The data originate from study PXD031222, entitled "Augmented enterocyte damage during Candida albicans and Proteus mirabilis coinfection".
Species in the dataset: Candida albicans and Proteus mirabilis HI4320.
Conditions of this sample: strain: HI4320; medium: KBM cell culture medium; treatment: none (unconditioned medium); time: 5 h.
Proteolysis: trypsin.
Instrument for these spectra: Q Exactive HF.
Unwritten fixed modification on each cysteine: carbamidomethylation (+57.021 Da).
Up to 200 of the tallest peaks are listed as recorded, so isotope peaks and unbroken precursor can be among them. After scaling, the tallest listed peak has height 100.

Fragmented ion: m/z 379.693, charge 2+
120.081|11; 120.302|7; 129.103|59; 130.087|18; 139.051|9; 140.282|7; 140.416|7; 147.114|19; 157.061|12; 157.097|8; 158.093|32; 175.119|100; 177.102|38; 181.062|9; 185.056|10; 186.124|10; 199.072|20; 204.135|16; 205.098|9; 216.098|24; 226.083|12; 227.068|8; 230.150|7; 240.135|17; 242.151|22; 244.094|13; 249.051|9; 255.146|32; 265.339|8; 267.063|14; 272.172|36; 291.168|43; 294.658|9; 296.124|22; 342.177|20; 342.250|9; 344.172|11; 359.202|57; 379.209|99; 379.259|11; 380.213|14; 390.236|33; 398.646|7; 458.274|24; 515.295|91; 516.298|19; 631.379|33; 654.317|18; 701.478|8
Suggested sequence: NEGVSPR
Est. probability: 99%
Next best: -
Mods: none; Formula: C30H51N11O12; Backbone bonds with an ion: 5 of 6; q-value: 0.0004; Protein's organism: Proteus mirabilis
Fragment ions: GV-CO internal = 129.10, GV internal = 157.10, y1-NH3 = 158.09, y1 = 175.12, a2 = 216.10, b2-H2O = 226.08, b2-NH3 = 227.07, b2 = 244.09, y2-NH3 = 255.15, y2 = 272.17, y3-NH3 = 342.18, y3 = 359.20, y4 = 458.27, y5 = 515.30, y5 iso1 = 516.30